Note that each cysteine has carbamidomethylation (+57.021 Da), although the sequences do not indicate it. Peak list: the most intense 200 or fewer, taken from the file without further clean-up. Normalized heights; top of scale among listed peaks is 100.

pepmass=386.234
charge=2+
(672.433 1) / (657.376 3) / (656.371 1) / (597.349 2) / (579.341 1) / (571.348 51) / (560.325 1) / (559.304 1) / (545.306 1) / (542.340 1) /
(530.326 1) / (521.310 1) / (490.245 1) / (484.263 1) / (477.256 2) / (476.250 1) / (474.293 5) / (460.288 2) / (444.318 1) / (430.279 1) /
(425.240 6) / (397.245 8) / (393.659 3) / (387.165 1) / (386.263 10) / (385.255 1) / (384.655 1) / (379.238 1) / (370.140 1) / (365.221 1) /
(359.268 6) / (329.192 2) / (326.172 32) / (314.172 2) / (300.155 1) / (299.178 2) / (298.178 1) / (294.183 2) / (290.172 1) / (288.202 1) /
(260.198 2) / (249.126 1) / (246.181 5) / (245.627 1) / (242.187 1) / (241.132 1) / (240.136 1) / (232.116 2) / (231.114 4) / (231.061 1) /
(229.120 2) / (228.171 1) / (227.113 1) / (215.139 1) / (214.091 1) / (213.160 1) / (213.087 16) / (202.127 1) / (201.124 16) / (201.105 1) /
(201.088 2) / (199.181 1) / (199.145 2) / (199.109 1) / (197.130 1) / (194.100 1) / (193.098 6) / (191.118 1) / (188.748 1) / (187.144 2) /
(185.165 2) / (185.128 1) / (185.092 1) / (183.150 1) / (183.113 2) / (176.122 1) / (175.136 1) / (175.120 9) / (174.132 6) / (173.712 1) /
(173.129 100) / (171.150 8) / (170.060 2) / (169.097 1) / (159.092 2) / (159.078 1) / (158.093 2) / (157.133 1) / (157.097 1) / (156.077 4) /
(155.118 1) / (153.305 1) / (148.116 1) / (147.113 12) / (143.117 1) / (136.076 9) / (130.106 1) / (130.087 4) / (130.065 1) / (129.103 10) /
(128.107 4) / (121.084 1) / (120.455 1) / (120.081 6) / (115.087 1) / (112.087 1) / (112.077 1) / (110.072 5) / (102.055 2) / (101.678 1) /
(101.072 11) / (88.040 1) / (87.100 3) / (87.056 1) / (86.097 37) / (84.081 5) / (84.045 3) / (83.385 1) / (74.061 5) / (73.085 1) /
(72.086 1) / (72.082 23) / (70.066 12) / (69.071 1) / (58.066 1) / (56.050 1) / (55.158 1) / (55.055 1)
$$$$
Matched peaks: 70.066 [imm(P)] | 72.082 [imm(V)] | 73.085 [imm(V) 13C] | 74.061 [a1] | 84.081 [imm(K-17)] | 86.097 [imm(L/I)] | 87.100 [imm(L/I) 13C] | 88.040 [imm(D)] | 129.103 [y1-18] | 130.087 [y1-17] | 130.106 [y1-18 13C] | 147.113 [y1] | 148.116 [y1 13C] | 173.129 [a2] | 174.132 [a2 13C] | 175.136 [a2 13C2] | 183.113 [b2-18] | 185.092 [int PD-28] | 185.165 [int LV-28] | 197.130 [int VP] | 201.124 [b2] | 202.127 [b2 13C] | 213.087 [int PD] | 213.160 [int LV] | 214.091 [int PD 13C] | 228.171 [y2-18] | 229.120 [int DL] | 246.181 [y2] | 298.178 [b3] | 326.172 [int PDL] | 359.268 [y3] | 425.240 [int VPDL] | 474.293 [y4] | 571.348 [y5]
Peptide: TVPDLVK (98%)
PTMs: none
Chemical formula: C35H62N8O11
Calculated mass: 770.4538 Da
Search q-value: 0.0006
Source protein: Phosphoglycerate kinase (SMACR_03048, A0A8S8ZW14)
Taxon: Sordaria macrospora
Precursor neutral mass: 770.453 Da

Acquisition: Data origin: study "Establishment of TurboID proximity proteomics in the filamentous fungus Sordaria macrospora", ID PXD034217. Species of origin: Sordaria macrospora. The sample: material: mycelium; medium: Sordaria Westergaard's medium with 50 nM biotin and 40 mg/L arginine; time: 4 days growth; treatment: biotin boost 10 µM, 30 min; extract: biotin affinity purification (Strep-Tactin). The protein sample was treated with trypsin for digestion. Note that the instrument was Q Exactive HF. Processing: isotope clusters collapsed and converted to charge 1; other peaks left as measured.